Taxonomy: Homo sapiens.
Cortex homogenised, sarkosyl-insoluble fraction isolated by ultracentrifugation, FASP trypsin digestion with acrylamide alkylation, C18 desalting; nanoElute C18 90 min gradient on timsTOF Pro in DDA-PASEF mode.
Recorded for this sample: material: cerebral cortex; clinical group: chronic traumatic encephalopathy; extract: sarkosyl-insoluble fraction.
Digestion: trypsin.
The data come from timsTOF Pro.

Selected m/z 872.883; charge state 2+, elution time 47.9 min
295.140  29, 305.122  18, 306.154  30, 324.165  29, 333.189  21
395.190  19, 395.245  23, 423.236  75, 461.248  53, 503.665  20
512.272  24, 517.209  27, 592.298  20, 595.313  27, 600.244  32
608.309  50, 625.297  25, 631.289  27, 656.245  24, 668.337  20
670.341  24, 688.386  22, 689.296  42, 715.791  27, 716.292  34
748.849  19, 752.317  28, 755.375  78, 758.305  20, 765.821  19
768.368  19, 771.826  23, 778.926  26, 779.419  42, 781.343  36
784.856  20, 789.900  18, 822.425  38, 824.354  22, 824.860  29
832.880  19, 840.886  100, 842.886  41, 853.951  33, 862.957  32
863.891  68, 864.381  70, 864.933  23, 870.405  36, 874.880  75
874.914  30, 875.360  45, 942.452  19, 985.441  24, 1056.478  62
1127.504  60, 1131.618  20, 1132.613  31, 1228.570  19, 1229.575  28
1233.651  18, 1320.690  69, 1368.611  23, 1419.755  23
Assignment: PSQGM(ox)TAADDFFQGTR [0.99]
Share of listed intensity explained: 44% | Cleavages seen: 10 of 15 | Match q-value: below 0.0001 | Source protein: Dihydropyrimidinase-related protein 1 (CRMP1, Q14194) | Protein's organism: Homo sapiens | Neutral mass: 1743.751 Da | Order not fixed by the main ion series: S2-M5, G14-R16
Fragment matches:
333.189: y3
461.248: y4
608.309: y5
755.375: y6
870.405: y7
985.441: y8
1056.478: y9
1127.504: y10
1228.570: y11
824.354: y15++
517.209: b5
689.296: b7
875.360: b9
771.826: y14-H2O++
295.140: b3-H2O
600.244: b6-H2O
625.297: b7-CH4SO
840.886: precursor-CH4SO++
863.891: precursor-H2O++
864.381: precursor-NH3++
824.860: y15++ iso1
1229.575: y11 iso1